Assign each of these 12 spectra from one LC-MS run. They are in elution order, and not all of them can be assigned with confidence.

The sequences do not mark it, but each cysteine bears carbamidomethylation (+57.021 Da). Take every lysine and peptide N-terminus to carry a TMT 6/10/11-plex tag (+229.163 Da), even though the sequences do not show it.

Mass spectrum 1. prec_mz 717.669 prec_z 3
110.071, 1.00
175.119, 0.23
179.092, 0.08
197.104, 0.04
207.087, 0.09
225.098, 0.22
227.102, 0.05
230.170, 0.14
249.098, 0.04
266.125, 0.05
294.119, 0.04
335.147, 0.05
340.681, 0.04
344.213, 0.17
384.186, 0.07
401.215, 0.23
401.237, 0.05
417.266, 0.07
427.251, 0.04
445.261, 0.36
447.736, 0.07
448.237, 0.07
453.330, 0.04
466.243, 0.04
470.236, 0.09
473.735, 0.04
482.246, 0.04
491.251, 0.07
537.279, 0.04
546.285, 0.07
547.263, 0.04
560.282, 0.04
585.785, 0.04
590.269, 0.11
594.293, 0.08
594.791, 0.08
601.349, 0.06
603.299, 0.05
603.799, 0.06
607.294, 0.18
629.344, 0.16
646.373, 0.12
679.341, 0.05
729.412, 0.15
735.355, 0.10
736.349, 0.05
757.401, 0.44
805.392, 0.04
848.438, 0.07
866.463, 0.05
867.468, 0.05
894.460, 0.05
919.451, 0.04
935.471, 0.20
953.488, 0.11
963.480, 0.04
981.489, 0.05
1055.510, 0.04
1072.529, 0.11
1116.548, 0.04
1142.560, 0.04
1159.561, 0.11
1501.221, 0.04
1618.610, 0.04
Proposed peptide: NTPSQHSHSIQHS(ph)PER, probability 99%
PTMs: phosphorylation on S13
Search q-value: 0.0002
From protein: Bcl-2-associated transcription factor 1 (BCLAF1, Q9NYF8)
Fragment assignments: 175.119 is y1; 401.215 is y3; 344.213 is b1; 445.261 is b2; 629.344 is b4; 757.401 is b5; 894.460 is b6; 447.736 is b6^2; 981.489 is b7; 491.251 is b7^2; 603.299 is b9^2; 384.186 is y3-NH3; 470.236 is y4-H3PO4; 607.294 is y5-H3PO4; 735.355 is y6-H3PO4; 848.438 is y7-H3PO4; 935.471 is y8-H3PO4; 1072.529 is y9-H3PO4; 1159.561 is y10-H3PO4; 427.251 is b2-H2O; 963.480 is b7-H2O; 482.246 is b7-H2O^2; 594.293 is b9-H2O^2; 594.791 is b9-NH3^2; 417.266 is a2; 601.349 is a4; 729.412 is a5; 866.463 is a6; 197.104 is internal HS-CO; 207.087 is internal HS-H2O; 225.098 is internal HS; 227.102 is internal PE; 266.125 is internal QH; 466.243 is internal HSIQ; 110.071 is Imm-H; 230.170 is whole tag; 448.237 is b6^2+i; 603.799 is b9^2+i; 867.468 is a6+i

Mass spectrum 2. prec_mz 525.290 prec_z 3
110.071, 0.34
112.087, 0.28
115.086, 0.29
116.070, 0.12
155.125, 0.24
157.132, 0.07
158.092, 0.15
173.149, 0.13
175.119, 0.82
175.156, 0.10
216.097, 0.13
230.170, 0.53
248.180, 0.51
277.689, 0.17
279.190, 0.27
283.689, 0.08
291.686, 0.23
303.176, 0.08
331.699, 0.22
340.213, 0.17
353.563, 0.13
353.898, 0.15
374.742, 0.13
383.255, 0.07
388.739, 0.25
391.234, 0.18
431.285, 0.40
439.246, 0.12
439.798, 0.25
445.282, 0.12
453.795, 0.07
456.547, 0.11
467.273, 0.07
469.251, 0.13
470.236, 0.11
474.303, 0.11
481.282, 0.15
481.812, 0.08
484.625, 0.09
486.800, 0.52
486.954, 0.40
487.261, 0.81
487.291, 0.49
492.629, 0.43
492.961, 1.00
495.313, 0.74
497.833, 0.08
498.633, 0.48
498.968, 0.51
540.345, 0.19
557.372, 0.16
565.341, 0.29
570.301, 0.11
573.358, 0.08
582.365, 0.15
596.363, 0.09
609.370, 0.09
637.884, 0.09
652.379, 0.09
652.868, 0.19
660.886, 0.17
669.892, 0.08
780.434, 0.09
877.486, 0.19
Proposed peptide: RGRPPLT(ph)PSQR, probability 99%
PTMs: phosphorylation on T7
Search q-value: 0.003
From protein: Histone-lysine N-methyltransferase 2B (KMT2B, Q9UMN6)
Fragment assignments: 175.119 is y1; 303.176 is y2; 487.261 is y4; 453.795 is b6^2; 158.092 is y1-NH3; 469.251 is y4-H2O; 470.236 is y4-NH3; 570.301 is y5-H3PO4; 780.434 is y7-H3PO4; 877.486 is y8-H3PO4; 439.246 is y8-H3PO4^2; 582.365 is b3-NH3; 291.686 is b3-NH3^2; 340.213 is b4-NH3^2; 388.739 is b5-NH3^2; 445.282 is b6-NH3^2; 495.313 is b7-H3PO4^2; 492.629 is p-H3PO4^3; 112.087 is Imm-R-NH3; 230.170 is whole tag

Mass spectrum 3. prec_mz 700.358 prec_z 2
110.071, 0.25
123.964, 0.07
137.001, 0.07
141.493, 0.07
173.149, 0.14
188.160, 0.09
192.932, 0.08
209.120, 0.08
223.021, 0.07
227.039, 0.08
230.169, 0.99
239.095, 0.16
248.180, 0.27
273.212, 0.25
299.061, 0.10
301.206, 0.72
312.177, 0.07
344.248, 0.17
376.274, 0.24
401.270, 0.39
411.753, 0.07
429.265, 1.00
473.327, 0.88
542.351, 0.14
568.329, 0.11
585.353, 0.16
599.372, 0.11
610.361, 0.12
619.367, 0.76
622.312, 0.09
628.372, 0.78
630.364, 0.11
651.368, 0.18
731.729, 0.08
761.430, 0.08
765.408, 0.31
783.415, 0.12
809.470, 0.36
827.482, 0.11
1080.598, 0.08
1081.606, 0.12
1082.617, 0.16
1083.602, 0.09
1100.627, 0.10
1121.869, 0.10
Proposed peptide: AQPSM(ox)S(ph)PK, probability 90% / AQPS(ph)M(ox)SPK, probability 5%
PTMs: oxidation on M5 and phosphorylation on S6
From protein: Cytoplasmic 60S subunit biogenesis factor ZNF622 (ZNF622, Q969S3)
Fragment assignments for the leading candidate: 376.274 is y1; 473.327 is y2; 301.206 is b1; 429.265 is b2; 542.351 is y3-H3PO4; 622.312 is y3-H2O; 273.212 is a1; 401.270 is a2; 651.368 is p-H3PO4^2; 230.169 is whole tag

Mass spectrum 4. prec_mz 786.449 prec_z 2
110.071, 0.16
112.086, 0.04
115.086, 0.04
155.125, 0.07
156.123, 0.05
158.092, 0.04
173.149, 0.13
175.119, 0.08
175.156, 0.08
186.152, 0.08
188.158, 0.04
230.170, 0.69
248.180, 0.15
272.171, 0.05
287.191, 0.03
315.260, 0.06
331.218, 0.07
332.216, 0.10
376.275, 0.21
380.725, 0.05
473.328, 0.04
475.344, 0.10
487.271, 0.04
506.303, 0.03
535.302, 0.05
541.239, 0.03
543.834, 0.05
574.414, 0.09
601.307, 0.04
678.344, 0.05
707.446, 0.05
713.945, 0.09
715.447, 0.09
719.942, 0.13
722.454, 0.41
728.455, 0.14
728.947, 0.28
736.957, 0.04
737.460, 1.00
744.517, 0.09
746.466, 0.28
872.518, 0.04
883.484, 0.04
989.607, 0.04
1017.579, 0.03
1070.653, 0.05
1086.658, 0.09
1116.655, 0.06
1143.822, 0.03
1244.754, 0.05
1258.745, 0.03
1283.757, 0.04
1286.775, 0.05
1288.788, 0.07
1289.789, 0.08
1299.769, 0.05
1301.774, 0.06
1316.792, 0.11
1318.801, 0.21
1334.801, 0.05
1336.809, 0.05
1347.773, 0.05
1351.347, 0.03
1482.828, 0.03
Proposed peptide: TS(ph)SSRAVVVK, probability 45% / TSS(ph)SRAVVVK, probability 35% / TSSS(ph)RAVVVK, probability 15%
From protein: Keratin, type II cytoskeletal 8 (KRT8, P05787)
Fragment assignments for the leading candidate: 376.275 is y1; 475.344 is y2; 574.414 is y3; 744.517 is y5; 331.218 is b1; 487.271 is b3-H3PO4; 737.460 is p-H3PO4^2; 112.086 is Imm-R-NH3; 230.170 is whole tag

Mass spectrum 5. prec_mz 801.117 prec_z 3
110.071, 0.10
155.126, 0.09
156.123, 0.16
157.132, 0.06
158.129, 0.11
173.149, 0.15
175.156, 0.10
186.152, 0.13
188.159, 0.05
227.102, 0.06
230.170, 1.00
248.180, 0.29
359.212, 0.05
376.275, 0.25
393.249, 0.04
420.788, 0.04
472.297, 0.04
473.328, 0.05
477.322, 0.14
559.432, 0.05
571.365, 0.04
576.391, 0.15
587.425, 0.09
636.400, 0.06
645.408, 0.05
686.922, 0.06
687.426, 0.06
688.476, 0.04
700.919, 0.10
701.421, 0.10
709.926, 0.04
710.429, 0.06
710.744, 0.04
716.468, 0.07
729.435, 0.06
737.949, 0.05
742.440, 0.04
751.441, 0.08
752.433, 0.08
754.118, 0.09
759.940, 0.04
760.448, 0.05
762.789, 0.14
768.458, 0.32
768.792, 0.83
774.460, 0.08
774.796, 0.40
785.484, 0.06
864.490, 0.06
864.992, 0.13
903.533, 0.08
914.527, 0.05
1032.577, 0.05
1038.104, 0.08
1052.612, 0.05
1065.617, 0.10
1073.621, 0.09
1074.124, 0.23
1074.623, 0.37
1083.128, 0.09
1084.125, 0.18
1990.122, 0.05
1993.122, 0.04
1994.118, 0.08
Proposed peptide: KES(ph)KEETPEVTK, probability 99%
PTMs: phosphorylation on S3
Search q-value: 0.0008
From protein: Microtubule-associated protein 1B (MAP1B, P46821)
Fragment assignments: 376.275 is y1; 477.322 is y2; 576.391 is y3; 903.533 is y6; 1032.577 is y7; 759.940 is y9^2; 587.425 is b1; 716.468 is b2; 687.426 is y4-H2O; 785.484 is b3-H3PO4; 393.249 is b3-H3PO4^2; 636.400 is b5-H3PO4^2; 700.919 is b6-H3PO4^2; 751.441 is b7-H3PO4^2; 864.490 is b9-H3PO4^2; 559.432 is a1; 688.476 is a2; 768.458 is p-H3PO4^3; 230.170 is whole tag; 701.421 is b6-H3PO4^2+i; 760.448 is y9^2+i; 768.792 is p-H3PO4^3+i

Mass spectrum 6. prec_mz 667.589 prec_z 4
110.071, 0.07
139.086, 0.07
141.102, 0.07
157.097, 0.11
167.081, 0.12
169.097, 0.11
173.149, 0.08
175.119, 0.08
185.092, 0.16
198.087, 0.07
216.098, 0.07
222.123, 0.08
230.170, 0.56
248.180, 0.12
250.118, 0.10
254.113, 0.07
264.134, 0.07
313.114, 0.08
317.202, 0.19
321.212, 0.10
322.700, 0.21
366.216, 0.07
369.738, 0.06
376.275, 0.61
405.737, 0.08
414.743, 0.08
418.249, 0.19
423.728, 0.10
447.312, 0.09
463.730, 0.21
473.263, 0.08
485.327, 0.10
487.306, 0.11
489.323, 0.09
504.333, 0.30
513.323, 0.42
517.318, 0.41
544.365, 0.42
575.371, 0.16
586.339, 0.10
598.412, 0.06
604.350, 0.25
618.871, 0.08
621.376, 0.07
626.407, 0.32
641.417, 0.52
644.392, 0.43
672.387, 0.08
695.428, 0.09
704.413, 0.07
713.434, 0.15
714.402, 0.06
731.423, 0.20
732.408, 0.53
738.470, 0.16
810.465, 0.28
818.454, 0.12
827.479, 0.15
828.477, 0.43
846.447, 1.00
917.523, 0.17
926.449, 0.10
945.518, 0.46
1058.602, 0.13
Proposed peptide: SPVLSNTTTEPASTM(ox)S(ph)PPPAK, probability 30% / SPVLSNT(ph)TTEPASTM(ox)SPPPAK, probability 25% / SPVLSNTT(ph)TEPASTM(ox)SPPPAK, probability 20% / SPVLSNTTT(ph)EPASTM(ox)SPPPAK, probability 10% / something unlisted, probability 15%
From protein: Ubiquitin carboxyl-terminal hydrolase 36 (USP36, Q9P275)
Fragment assignments for the leading candidate: 376.275 is y1; 447.312 is y2; 544.365 is y3; 641.417 is y4; 321.212 is y4^2; 738.470 is y5; 369.738 is y5^2; 317.202 is b1; 513.323 is b3; 626.407 is b4; 713.434 is b5; 827.479 is b6; 695.428 is b5-H2O; 485.327 is a3; 598.412 is a4; 230.170 is whole tag

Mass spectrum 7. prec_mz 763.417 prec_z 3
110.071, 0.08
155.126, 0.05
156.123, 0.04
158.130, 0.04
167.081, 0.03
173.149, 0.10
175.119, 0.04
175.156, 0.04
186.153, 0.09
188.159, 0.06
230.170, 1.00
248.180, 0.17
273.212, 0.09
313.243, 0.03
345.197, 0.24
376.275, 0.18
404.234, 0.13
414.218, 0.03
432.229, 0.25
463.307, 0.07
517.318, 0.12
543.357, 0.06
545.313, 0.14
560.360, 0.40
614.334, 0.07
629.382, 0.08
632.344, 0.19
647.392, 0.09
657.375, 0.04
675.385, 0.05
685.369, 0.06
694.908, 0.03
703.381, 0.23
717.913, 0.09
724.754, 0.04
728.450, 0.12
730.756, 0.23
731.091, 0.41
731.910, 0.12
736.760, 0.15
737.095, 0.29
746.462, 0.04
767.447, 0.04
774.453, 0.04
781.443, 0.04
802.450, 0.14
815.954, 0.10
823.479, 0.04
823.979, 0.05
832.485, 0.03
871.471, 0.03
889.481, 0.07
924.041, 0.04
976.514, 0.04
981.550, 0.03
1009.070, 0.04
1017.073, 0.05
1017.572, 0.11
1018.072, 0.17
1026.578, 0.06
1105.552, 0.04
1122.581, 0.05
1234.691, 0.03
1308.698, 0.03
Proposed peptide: DSISAVSSEKVS(ph)PSK, probability 99%
PTMs: phosphorylation on S12
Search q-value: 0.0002
From protein: Microtubule-associated protein 1B (MAP1B, P46821)
Fragment assignments: 376.275 is y1; 463.307 is y2; 560.360 is y3; 345.197 is b1; 432.229 is b2; 545.313 is b3; 632.344 is b4; 703.381 is b5; 802.450 is b6; 889.481 is b7; 976.514 is b8; 1105.552 is b9; 731.910 is b10^2; 781.443 is b11^2; 629.382 is y4-H3PO4; 728.450 is y5-H3PO4; 543.357 is y6-H3PO4^2; 694.908 is y9-H3PO4^2; 823.479 is y12-H3PO4^2; 414.218 is b2-H2O; 614.334 is b4-H2O; 685.369 is b5-H2O; 871.471 is b7-H2O; 815.954 is b12-H3PO4^2; 404.234 is a2; 517.318 is a3; 675.385 is a5; 774.453 is a6; 730.756 is p-H3PO4^3; 230.170 is whole tag; 731.091 is p-H3PO4^3+i; 823.979 is y12-H3PO4^2+i

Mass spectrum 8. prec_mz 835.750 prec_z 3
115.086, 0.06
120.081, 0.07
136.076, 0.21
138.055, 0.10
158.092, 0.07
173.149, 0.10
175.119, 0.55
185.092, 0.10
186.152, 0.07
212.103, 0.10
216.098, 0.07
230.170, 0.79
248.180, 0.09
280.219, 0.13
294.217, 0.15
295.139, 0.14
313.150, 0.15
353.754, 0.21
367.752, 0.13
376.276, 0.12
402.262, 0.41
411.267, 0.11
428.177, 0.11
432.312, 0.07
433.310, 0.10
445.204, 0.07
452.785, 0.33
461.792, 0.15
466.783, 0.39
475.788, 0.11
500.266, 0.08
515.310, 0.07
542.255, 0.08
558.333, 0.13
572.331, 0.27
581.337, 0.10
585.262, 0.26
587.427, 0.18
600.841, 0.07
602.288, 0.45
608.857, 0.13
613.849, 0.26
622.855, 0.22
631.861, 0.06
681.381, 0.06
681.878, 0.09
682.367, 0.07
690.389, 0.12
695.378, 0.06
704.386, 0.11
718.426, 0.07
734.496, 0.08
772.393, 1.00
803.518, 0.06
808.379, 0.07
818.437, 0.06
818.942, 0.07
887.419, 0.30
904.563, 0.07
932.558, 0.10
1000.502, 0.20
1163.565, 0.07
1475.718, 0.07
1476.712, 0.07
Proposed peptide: KFS(ph)EPNTYIDGLPSQDR, probability 99%
PTMs: phosphorylation on S3
From protein: Actin filament-associated protein 1-like 2 (AFAP1L2, Q8N4X5)
Fragment assignments: 175.119 is y1; 602.288 is y5; 772.393 is y7; 887.419 is y8; 1000.502 is y9; 1163.565 is y10; 1475.718 is y13; 587.427 is b1; 294.217 is b1^2; 734.496 is b2; 367.752 is b2^2; 158.092 is y1-NH3; 585.262 is y5-NH3; 803.518 is b3-H3PO4; 402.262 is b3-H3PO4^2; 932.558 is b4-H3PO4; 466.783 is b4-H3PO4^2; 515.310 is b5-H3PO4^2; 572.331 is b6-H3PO4^2; 622.855 is b7-H3PO4^2; 704.386 is b8-H3PO4^2; 818.437 is b10-H3PO4^2; 185.092 is internal PS; 212.103 is internal PN; 216.098 is internal NT; 295.139 is internal PNT-H2O; 313.150 is internal PNT; 428.177 is internal PSQD; 120.081 is Imm-F; 136.076 is Imm-Y; 230.170 is whole tag; 818.942 is b10-H3PO4^2+i; 1476.712 is y13+i

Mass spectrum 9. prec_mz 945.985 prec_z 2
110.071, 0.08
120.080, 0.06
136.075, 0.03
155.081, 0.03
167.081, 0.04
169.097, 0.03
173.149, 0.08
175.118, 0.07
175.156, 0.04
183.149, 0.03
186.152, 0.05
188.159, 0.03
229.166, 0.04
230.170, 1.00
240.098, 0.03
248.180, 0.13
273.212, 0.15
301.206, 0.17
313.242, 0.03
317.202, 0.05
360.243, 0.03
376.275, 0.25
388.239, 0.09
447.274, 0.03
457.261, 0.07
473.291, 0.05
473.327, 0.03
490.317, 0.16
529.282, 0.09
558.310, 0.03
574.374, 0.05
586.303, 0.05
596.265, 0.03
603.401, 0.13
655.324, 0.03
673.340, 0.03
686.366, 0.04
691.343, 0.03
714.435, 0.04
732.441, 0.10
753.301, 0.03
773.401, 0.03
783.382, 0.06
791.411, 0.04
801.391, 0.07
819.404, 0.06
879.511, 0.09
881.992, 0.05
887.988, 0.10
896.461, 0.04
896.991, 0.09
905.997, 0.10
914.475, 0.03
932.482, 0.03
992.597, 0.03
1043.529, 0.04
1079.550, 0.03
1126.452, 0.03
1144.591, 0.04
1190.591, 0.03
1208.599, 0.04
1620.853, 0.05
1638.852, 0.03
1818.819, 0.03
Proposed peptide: ASS(ph)ESQIFELNK, probability 90% / ASSES(ph)QIFELNK, probability 5%
PTMs: phosphorylation on S3
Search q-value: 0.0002
From protein: Melanophilin (MLPH, Q9BV36)
Fragment assignments for the leading candidate: 376.275 is y1; 490.317 is y2; 603.401 is y3; 732.441 is y4; 879.511 is y5; 992.597 is y6; 301.206 is b1; 388.239 is b2; 473.291 is y2-NH3; 714.435 is y4-H2O; 457.261 is b3-H3PO4; 586.303 is b4-H3PO4; 673.340 is b5-H3PO4; 753.301 is b5-H2O; 801.391 is b6-H3PO4; 914.475 is b7-H3PO4; 1190.591 is b9-H3PO4; 273.212 is a1; 360.243 is a2; 896.991 is p-H3PO4^2; 120.080 is Imm-F; 230.170 is whole tag

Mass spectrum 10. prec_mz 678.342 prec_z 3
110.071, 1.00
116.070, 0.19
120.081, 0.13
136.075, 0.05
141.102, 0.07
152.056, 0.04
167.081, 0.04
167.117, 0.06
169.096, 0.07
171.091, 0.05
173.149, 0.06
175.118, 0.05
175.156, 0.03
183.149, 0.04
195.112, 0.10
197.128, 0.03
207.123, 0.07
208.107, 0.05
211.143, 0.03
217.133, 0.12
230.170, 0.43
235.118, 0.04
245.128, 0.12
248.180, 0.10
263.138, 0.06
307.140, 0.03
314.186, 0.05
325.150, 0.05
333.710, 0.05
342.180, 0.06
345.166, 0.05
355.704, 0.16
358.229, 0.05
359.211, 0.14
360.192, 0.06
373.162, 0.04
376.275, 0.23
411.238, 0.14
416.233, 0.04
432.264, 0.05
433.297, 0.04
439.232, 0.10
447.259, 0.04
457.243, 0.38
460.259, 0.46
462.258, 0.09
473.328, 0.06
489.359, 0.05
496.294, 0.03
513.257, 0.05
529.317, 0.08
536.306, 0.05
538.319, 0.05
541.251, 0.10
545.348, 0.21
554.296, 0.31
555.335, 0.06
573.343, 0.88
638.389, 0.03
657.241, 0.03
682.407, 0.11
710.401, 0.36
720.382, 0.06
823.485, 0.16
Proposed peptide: ETIHLPASS(ph)PHPPPFP, probability 85% / ETIHLPAS(ph)SPHPPPFP, probability 15%
PTMs: phosphorylation on S9
From protein: Isoform 3 of Guanine deaminase (GDA, Q9Y2T3-3)
Fragment assignments for the leading candidate: 116.070 is y1; 263.138 is y2; 360.192 is y3; 457.243 is y4; 554.296 is y5; 359.211 is b1; 460.259 is b2; 573.343 is b3; 710.401 is b4; 355.704 is b4^2; 823.485 is b5; 496.294 is b7^2; 245.128 is y2-H2O; 342.180 is y3-H2O; 439.232 is y4-H2O; 555.335 is b3-H2O; 432.264 is a2; 545.348 is a3; 682.407 is a4; 141.102 is internal PA-CO; 167.117 is internal PP-CO; 169.096 is internal PA; 183.149 is internal LP-CO; 195.112 is internal PP; 207.123 is internal PH-CO; 211.143 is internal LP; 235.118 is internal PH; 657.241 is internal PASS(ph)PH; 110.071 is Imm-H; 120.081 is Imm-F; 230.170 is whole tag

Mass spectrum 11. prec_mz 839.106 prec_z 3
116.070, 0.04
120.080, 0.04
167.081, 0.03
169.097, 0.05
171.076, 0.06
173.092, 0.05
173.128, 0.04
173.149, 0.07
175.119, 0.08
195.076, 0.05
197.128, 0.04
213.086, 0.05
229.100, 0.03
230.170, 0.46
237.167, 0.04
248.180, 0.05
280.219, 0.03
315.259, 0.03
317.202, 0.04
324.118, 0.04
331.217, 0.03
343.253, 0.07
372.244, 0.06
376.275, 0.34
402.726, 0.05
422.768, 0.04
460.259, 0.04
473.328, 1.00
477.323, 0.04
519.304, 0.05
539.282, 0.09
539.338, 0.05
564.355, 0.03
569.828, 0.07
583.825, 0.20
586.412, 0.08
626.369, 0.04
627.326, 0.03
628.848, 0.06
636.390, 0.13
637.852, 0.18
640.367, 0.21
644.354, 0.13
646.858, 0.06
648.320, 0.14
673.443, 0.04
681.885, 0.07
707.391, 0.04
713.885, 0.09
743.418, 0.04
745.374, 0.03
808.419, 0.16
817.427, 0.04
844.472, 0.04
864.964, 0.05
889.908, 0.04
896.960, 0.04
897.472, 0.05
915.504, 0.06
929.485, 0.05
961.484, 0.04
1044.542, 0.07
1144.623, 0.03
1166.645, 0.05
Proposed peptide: KSS(ph)TVSEDVEATVPMLQR, probability 55% / KS(ph)STVSEDVEATVPMLQR, probability 30% / KSST(ph)VSEDVEATVPMLQR, probability 5%
From protein: Volume-regulated anion channel subunit LRRC8A (LRRC8A, Q8IWT6)
Fragment assignments for the leading candidate: 175.119 is y1; 644.354 is y5; 743.418 is y6; 844.472 is y7; 915.504 is y8; 1044.542 is y9; 627.326 is y5-NH3; 372.244 is b3-H3PO4^2; 422.768 is b4-H3PO4^2; 637.852 is b8-H3PO4^2; 230.170 is whole tag

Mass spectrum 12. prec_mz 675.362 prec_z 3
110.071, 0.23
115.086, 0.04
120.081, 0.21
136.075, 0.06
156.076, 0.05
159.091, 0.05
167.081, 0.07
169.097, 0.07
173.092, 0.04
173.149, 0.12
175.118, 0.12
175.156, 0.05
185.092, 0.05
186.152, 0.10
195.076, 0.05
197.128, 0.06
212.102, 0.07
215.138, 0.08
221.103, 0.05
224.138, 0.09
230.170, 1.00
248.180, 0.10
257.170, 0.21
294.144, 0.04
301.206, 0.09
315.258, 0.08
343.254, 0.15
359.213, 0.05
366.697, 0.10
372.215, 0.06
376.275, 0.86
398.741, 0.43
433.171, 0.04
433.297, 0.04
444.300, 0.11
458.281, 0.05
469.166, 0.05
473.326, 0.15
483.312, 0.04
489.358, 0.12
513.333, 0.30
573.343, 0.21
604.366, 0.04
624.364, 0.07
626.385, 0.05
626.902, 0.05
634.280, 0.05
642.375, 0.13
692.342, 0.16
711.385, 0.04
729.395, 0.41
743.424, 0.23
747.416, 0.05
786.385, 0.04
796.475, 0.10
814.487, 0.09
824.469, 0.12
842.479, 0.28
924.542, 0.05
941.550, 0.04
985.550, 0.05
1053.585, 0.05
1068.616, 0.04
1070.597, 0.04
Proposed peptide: ITESS(ph)LVEITEHK, probability 70% / ITES(ph)SLVEITEHK, probability 30%
From protein: Protein SCAF11 (SCAF11, Q99590)
Fragment assignments for the leading candidate: 376.275 is y1; 513.333 is y2; 257.170 is y2^2; 642.375 is y3; 743.424 is y4; 372.215 is y4^2; 985.550 is y6; 343.254 is b1; 444.300 is b2; 573.343 is b3; 624.364 is y3-H2O; 729.395 is b5-H3PO4; 842.479 is b6-H3PO4; 941.550 is b7-H3PO4; 1070.597 is b8-H3PO4; 315.258 is a1; 197.128 is internal IT-H2O; 215.138 is internal IT; 110.071 is Imm-H; 230.170 is whole tag

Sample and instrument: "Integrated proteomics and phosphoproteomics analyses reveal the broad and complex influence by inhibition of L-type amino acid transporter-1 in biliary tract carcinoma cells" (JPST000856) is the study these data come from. Sampled organism(s): Homo sapiens. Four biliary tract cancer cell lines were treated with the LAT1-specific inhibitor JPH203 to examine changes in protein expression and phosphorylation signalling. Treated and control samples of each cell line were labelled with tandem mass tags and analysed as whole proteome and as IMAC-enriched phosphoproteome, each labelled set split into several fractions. Recorded for this sample: strain: HuCCT1; material: biliary tract cancer cells; extract: IMAC phosphopeptide enrichment. Protein digestion was performed with trypsin. Acquisition instrument: Q Exactive.